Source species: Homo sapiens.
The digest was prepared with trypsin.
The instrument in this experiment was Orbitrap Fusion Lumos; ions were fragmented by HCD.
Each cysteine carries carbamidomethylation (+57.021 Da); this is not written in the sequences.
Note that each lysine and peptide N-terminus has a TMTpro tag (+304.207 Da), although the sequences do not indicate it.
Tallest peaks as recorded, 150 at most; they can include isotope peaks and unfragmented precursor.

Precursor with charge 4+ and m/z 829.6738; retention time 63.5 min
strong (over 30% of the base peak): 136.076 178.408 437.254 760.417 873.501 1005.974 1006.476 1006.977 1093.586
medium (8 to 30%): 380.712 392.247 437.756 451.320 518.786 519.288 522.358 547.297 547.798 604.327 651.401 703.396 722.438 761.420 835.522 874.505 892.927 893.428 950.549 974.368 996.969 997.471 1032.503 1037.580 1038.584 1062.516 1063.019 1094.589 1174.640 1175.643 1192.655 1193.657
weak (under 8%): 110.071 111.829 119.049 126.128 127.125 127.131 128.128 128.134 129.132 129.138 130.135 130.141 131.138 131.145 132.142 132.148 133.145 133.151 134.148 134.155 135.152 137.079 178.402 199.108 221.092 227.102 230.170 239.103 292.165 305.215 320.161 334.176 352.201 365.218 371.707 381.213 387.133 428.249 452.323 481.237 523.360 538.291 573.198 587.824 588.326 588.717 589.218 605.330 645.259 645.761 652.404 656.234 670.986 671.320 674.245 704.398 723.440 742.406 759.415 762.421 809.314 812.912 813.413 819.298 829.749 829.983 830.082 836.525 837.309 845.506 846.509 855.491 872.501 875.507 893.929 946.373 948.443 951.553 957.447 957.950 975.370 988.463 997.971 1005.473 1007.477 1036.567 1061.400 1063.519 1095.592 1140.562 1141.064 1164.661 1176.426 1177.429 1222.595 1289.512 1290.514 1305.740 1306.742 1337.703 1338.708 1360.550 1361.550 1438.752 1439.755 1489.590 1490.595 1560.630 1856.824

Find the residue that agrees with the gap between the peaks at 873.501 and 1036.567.
The peaks are 163.066 apart, matching tyrosine (Y) with residue mass 163.063.

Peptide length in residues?
The peptide has 25 residues.

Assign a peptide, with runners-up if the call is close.
- SPDVGLYGVIPECGETYHSDLAEAK (99%)

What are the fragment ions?
110.071 imm(H), 126.128 reporter, 127.125 reporter, 127.131 reporter, 128.128 reporter, 128.134 reporter, 129.132 reporter, 129.138 reporter, 130.135 reporter, 130.141 reporter, 131.138 reporter, 131.145 reporter, 132.142 reporter, 132.148 reporter, 133.145 reporter, 133.151 reporter, 134.148 reporter, 134.155 reporter, 135.152 reporter, 136.076 imm(Y), 137.079 imm(Y)+i, 199.108 int. PE-CO, 221.092 int. YG, 227.102 int. PE, 305.215 tag ion, 320.161 int. YGV, 334.176 int. GLY, 387.133 int. PEC, 392.247 b1, 451.320 y1, 452.323 y1+i, 522.358 y2, 523.360 y2+i, 573.198 int. PECGE, 587.824 y8^2, 588.326 y8^2+i, 604.327 b3, 605.330 b3+i, 651.401 y3, 652.404 y3+i, 670.986 y15^3, 671.320 y15^3+i, 674.245 int. PECGET, 703.396 b4, 704.398 b4+i, 722.438 y4, 723.440 y4+i, 742.406 b5-H2O, 760.417 b5, 761.420 b5+i, 762.421 b5+2i, 812.912 y12^2, 813.413 y12^2+i, 835.522 y5, 836.525 y5+i, 845.506 a6, 846.509 a6+i, 855.491 b6-H2O, 873.501 b6, 874.505 b6+i, 875.507 b6+2i, 892.927 y13^2, 893.428 y13^2+i, 893.929 y13^2+2i, 948.443 y14-H2O^2, 950.549 y6, 951.553 y6+i, 957.447 y14^2, 957.950 y14^2+i, 996.969 y15-H2O^2, 997.471 y15-H2O^2+i, 997.971 y15-H2O^2+2i, 1005.974 y15^2, 1006.476 y15^2+i, 1006.977 y15^2+2i, 1007.477 y15^2+3i, 1036.567 b7, 1037.580 y7, 1038.584 y7+i, 1062.516 y16^2, 1063.019 y16^2+i, 1063.519 y16^2+2i, 1093.586 b8, 1094.589 b8+i, 1095.592 b8+2i, 1140.562 y18^2, 1141.064 y18^2+i, 1164.661 a9, 1174.640 y8, 1175.643 y8+i, 1192.655 b9, 1193.657 b9+i, 1305.740 b10, 1306.742 b10+i, 1337.703 y9, 1338.708 y9+i, 1438.752 y10, 1439.755 y10+i

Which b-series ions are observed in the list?
b1, b3, b4, b5, b6, b7, b8, b9 and b10.